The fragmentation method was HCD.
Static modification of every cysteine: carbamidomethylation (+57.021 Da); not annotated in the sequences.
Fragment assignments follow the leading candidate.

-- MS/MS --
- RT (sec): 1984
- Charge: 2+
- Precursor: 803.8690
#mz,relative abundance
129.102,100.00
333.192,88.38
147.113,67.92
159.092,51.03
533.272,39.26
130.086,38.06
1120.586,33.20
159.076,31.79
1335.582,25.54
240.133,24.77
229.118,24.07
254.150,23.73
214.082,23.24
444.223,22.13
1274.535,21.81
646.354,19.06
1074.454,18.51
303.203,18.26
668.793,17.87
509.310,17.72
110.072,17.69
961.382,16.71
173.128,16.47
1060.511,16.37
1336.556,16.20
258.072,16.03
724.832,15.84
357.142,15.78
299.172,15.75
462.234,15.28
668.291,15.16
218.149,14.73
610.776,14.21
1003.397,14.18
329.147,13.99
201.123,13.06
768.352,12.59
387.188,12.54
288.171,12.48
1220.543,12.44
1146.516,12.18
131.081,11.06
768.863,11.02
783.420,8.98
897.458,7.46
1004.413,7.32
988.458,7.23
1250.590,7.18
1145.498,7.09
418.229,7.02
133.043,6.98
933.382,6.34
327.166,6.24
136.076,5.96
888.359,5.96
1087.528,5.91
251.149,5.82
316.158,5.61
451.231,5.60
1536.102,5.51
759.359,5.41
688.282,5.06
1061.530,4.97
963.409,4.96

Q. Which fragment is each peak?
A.
147.113 y1 +K
333.192 y2 +W
462.234 y3 +E
533.272 y4 +A
646.354 y5 +L
783.420 y6 +H
897.458 y7 +N
1060.511 y8 +Y
1220.543 y9 +C
610.776 y9^2
1335.582 y10 +D
668.291 y10^2
724.832 y11^2 +L
768.352 y12^2 +S
159.076 b2 +AS
387.188 b4 +LD
961.382 b8
1074.454 b9 +L
1145.498 b10 +A
1274.535 b11 +E
129.102 y1-H2O
130.086 y1-NH3
444.223 y3-H2O
254.150 b3-H2O
131.081 a2
933.382 a8
173.128 internal SL-CO
201.123 internal SL
229.118 internal LD
251.149 internal HL
451.231 internal HLAE
110.072 imm. H
133.043 imm. C(cam)
136.076 imm. Y
159.092 imm. W
668.793 y10^2+i

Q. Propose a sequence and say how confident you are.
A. ASLDCYNHLAEWK, probability 99%

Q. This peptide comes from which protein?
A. DNA-dependent protein kinase catalytic subunit (PRKDC, P78527), residues 2997 to 3009.